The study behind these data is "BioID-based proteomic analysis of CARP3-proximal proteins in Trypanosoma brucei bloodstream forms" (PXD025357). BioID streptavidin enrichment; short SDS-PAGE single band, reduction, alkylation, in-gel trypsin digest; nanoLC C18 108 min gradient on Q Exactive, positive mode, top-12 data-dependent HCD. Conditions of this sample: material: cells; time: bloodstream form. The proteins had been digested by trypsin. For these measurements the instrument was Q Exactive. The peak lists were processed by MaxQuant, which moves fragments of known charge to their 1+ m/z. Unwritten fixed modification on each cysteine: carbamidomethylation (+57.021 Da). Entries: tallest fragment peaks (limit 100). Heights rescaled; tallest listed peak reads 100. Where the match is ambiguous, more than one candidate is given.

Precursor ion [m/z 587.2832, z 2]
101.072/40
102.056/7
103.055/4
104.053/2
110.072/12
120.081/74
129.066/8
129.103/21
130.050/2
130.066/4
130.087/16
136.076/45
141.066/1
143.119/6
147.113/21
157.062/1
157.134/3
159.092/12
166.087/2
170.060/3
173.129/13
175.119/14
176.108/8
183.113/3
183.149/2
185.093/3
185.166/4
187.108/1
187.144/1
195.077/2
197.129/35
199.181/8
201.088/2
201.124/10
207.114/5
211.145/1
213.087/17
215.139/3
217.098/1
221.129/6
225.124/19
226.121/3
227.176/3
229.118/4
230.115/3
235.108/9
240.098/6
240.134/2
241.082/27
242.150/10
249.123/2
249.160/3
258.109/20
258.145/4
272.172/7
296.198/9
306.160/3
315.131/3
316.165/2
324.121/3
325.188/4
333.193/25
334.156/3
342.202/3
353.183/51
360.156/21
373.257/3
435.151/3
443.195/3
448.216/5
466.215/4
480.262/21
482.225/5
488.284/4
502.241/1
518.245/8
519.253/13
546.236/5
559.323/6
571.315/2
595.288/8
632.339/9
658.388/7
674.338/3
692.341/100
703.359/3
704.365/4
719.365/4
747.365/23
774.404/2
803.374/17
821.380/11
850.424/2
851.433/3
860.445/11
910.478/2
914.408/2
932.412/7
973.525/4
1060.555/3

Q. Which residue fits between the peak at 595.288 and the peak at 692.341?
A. The match is proline (P): gap 97.053, residue mass 97.053.

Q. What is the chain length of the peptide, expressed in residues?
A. Number of residues: 9.

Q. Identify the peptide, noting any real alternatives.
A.
1. (-17.03)-QLQEPDFWK 0.99

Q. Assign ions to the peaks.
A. y5 692.341, Imm-F 120.081, b3 353.183, Imm-Q 101.072, a2 197.129, y2 333.193, y1-H2O 129.103, internal PDF 360.156, y3 480.262, y1 147.113, internal QE 258.109, b2 225.124, y6-H2O 803.374, internal PD 213.087, y1-NH3 130.087, Imm-W 159.092, y6 821.380, internal LQ 242.150, y4 595.288, y7-NH3 932.412, Imm-E 102.056, internal QE-H2O 240.098, internal PDFW 546.236, b2-H2O 207.114, b4 482.225, y7-H2O^2 466.215, a3 325.188, internal FW 334.156, internal QE-CO 230.115, internal FW-CO 306.160, internal PD-CO 185.093, y2-NH3 316.165

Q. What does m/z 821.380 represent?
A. Ion: y6. m/z: 821.380. Corresponds to the last 6 residues (EPDFWK), charge 1+.

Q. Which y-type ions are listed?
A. y1, y2, y3, y4, y5 and y6.